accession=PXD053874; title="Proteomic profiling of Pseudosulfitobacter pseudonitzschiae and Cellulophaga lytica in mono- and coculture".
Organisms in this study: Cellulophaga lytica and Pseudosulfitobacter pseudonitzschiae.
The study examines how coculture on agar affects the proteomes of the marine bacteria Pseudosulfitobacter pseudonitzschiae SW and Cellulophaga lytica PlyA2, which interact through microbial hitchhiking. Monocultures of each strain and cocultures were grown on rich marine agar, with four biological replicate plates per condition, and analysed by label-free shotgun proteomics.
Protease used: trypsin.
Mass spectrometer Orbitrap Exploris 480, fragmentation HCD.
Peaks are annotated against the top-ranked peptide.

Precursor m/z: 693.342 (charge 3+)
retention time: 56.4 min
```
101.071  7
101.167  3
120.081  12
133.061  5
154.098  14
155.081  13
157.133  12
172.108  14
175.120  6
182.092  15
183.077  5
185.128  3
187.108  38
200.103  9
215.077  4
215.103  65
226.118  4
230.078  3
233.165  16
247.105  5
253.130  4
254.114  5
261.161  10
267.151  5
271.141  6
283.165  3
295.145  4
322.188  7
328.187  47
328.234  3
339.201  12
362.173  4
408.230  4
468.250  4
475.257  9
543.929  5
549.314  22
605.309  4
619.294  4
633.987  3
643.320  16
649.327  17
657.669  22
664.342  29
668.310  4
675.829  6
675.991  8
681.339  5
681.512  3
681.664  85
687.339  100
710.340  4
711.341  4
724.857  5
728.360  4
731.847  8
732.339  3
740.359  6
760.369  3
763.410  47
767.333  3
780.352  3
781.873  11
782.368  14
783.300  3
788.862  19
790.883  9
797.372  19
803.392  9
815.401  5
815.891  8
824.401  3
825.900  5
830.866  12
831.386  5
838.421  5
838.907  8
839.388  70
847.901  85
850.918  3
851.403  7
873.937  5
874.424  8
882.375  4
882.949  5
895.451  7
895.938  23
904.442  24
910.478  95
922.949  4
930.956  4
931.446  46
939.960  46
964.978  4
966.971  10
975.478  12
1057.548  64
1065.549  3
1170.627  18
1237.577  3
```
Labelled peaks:
133.061	y1
247.105	y2
783.300	y8
1237.577	y12
200.103	b2
271.141	b3
728.360	b7
230.078	y2-17
182.092	b2-18
183.077	b2-17
253.130	b3-18
254.114	b3-17
468.250	b5-17
101.071	a1
172.108	a2
687.339	prec-18^3
Peptide call: QAAITNEILEIVGGAEALNN plus a calcium ion in place of two protons (+37.947 Da), site not determined
ID confidence: possible, 40%
Alternative assignments: none of these (possible, 60%)
Precursor neutral mass: 2077.004 Da